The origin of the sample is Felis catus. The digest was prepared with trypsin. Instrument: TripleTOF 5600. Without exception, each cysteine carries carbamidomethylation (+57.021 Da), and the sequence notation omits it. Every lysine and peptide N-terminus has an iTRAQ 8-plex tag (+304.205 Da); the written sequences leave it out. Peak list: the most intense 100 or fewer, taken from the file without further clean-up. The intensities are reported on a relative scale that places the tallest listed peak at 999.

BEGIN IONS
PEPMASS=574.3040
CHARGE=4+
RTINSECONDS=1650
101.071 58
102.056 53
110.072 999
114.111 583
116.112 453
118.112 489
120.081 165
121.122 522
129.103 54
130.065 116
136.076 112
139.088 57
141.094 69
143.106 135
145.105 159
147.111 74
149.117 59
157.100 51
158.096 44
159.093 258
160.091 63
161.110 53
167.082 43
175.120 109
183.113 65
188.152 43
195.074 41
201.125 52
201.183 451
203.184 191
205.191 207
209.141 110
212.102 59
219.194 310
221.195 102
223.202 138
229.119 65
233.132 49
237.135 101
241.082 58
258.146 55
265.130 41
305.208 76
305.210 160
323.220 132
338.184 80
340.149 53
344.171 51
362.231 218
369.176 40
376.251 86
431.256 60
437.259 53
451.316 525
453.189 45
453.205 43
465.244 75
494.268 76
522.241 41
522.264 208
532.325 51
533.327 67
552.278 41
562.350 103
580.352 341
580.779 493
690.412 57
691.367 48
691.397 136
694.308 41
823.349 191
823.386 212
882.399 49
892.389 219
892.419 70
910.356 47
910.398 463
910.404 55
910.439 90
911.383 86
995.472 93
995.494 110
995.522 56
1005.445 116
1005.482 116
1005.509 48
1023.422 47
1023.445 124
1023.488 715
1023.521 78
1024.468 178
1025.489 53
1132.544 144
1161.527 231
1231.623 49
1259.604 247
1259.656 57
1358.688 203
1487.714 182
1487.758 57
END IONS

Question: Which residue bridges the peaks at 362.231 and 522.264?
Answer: The gap equals 160.033 and corresponds to cysteine (C) with carbamidomethylation, which has a residue mass of 160.031.

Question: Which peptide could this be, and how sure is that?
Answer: GCWDSIHVVEVQEK
Confidence: 99%
Close rivals: none in contention

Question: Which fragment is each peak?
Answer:
ion	m/z
imm(Q)	101.07
imm(E)	102.06
imm(H)	110.07
tag reporter	114.11
tag reporter	116.11
tag reporter	118.11
tag reporter	121.12
imm(W)	159.09
internal HV-CO	209.14
internal VE	229.12
internal HV	237.14
whole tag	305.21
internal SIH	338.18
b_1	362.23
y_1	451.32
internal DSIH	453.21
internal HVVE	465.24
a_2	494.27
b_2	522.26
y_2-H2O	562.35
y_2	580.35
b_7++	580.78
y_3-H2O	690.41
y_3-NH3	691.40
b_4	823.39
b_5-H2O	892.39
b_5	910.40
a_6	995.49
b_6-H2O	1005.48
b_6	1023.49
a_8	1231.62
b_8	1259.60
b_9	1358.69
b_10	1487.71

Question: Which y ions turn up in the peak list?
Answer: y1 and y2.

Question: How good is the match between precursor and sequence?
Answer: Referenced to the computed m/z of 574.3069, the error is -5.1 ppm.

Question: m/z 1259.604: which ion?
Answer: m/z 1259.604 corresponds to b_8, i.e. the first 8 residues (GCWDSIHV), charge 1+.